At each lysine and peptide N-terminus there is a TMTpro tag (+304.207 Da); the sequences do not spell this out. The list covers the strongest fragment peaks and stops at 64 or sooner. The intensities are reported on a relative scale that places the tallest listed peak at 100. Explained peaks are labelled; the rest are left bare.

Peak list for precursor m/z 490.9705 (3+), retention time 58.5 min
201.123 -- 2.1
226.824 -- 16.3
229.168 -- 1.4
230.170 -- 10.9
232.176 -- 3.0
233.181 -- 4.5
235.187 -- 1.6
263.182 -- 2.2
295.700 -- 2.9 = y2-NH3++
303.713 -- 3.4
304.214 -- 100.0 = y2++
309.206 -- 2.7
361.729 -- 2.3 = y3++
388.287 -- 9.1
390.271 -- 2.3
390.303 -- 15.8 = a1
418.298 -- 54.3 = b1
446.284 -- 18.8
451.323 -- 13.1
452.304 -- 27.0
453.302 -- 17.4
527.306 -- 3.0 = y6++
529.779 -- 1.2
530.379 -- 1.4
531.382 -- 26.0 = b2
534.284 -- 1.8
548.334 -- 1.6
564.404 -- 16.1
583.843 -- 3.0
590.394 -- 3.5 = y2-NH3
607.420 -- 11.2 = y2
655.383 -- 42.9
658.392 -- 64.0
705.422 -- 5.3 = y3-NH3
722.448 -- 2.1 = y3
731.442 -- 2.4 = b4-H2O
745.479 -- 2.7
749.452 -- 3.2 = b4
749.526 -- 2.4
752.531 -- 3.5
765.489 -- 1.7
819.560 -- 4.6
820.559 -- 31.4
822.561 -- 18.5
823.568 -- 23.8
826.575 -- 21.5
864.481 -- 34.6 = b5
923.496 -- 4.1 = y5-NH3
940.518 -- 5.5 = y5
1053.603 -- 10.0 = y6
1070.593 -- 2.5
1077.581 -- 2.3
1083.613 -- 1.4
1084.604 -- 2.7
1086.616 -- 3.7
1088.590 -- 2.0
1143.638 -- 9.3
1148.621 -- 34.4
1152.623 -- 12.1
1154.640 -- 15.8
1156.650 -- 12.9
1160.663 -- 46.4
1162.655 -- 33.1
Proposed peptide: ILSMDKR, probability 0.85
Share of listed intensity explained: 34% | From protein: Uncharacterized protein TP-0789 domain-containing protein (Bd3159, Q6MIJ7) | Protein positions: 209-215 | Species: Bdellovibrio bacteriovorus | Precursor neutral mass: 1469.890 Da | Order not shown by the fragments: S3-M4, K6-R7

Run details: The sample derives from Bdellovibrio bacteriovorus HD100. Recorded for this sample: strain: HD100 and K-12 MG1655; material: cell pellet; genotype: wild type; medium: Ca/HEPES buffer. Proteins were subjected to digestion with trypsin. Run on Orbitrap Fusion Lumos.